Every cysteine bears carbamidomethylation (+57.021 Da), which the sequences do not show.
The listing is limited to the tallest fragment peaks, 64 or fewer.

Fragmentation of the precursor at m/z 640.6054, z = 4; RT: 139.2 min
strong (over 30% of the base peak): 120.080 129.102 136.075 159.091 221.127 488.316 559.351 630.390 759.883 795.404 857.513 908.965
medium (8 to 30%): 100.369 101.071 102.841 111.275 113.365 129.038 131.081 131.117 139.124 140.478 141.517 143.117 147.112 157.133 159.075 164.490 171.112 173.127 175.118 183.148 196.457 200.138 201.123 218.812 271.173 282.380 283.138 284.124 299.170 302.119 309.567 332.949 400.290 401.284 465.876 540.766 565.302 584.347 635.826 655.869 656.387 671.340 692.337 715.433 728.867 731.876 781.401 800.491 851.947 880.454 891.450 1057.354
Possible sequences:
1. TFPDHLSAVAHLTAGAIGGLAASLIR (90%)
Mods: none; Elemental formula: C115H187N33O33; Precursor error: -1.7 ppm; Share of listed intensity explained: 55%; Backbone bonds with an ion: 10 of 25; Residues the ladder does not order: T1-G15
Assigned peaks: 175.118 is y1; 401.284 is y3; 488.316 is y4; 559.351 is y5; 630.390 is y6; 800.491 is y8; 857.513 is y9; 759.883 is b15^2; 795.404 is b16^2; 851.947 is b17^2; 880.454 is b18^2; 908.965 is b19^2; 271.173 is y2-NH3; 221.127 is a2; 131.081 is internal-SA-CO; 143.117 is internal-AV-CO; 159.075 is internal-SA; 171.112 is internal-AV; 173.127 is internal-LS-CO; 201.123 is internal-LS; 299.170 is internal-GAIG; 120.080 is immonium F

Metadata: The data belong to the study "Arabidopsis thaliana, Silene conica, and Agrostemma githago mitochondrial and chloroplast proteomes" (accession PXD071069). Sample details: organism: Arabidopsis thaliana; strain: Col-0; material: purified chloroplasts from rosette leaves; time: about 9 weeks after sowing; medium: potting mix, short day (10 h light); extract: PreOmics iST lysis, S-trap tryptic digest. Proteins were subjected to digestion with trypsin. These are HCD spectra acquired on Q Exactive HF.